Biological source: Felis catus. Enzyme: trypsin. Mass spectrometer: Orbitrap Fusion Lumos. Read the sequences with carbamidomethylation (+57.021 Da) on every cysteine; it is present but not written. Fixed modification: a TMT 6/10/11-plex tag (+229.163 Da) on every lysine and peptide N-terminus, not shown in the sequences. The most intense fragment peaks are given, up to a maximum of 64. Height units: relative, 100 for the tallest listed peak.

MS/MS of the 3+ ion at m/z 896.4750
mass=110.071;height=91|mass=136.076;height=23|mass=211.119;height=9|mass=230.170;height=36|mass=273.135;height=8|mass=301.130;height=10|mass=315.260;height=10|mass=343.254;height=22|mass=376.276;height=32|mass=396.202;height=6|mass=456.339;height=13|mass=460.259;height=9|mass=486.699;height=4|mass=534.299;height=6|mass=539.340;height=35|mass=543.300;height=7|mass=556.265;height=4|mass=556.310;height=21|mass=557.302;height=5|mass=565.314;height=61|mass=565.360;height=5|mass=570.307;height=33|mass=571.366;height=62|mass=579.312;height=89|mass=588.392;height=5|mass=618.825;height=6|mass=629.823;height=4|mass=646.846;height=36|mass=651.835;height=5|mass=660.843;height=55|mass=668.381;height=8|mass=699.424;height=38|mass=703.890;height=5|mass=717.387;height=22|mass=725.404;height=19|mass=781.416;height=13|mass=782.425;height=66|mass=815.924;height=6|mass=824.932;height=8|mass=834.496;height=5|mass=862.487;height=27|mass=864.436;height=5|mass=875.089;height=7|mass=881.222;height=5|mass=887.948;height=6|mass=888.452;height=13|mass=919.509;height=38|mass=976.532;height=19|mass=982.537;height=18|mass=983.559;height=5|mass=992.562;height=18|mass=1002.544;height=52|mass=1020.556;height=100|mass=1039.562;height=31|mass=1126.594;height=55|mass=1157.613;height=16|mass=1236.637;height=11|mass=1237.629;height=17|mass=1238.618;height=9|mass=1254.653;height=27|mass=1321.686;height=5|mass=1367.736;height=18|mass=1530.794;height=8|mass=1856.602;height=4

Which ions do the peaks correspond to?
110.07 -> imm. H, 136.08 -> imm. Y, 230.17 -> cleaved tag, 273.14 -> int. HY-CO, 301.13 -> int. HY, 315.26 -> a(1), 343.25 -> b(1), 376.28 -> y(1), 456.34 -> b(2), 539.34 -> y(2), 570.31 -> b(8)-H2O(2+), 571.37 -> b(3), 579.31 -> b(8)(2+), 618.83 -> y(10)-H2O(2+), 651.84 -> b(9)-H2O(2+), 660.84 -> b(9)(2+), 668.38 -> y(3), 699.42 -> b(4), 717.39 -> b(10)(2+), 725.40 -> y(4), 781.42 -> b(11)(2+), 782.43 -> y(5), 815.92 -> b(12)-H2O(2+), 824.93 -> b(12)(2+), 834.50 -> a(5), 862.49 -> b(5), 887.95 -> b(14)-H2O(2+), 888.45 -> b(14)-NH3(2+), 919.51 -> b(6), 982.54 -> y(7), 992.56 -> a(7), 1002.54 -> b(7)-H2O, 1020.56 -> b(7), 1039.56 -> y(8), 1126.59 -> y(9), 1157.61 -> b(8), 1236.64 -> y(10)-H2O, 1237.63 -> y(10)-NH3, 1254.65 -> y(10), 1367.74 -> y(11), 1530.79 -> y(12)

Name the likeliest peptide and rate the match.
#1 LIDQYGTHYLQSGSLGGEYK: firm, 99%

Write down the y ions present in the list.
y1, y2, y3, y4, y5, y7, y8, y9, y10, y11 and y12.

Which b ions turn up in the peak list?
b1, b2, b3, b4, b5, b6, b7, b8, b9, b10, b11 and b12.

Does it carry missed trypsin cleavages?
The peptide contains none.

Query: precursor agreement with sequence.
With a calculated m/z of 896.4742, the error comes to +0.9 ppm.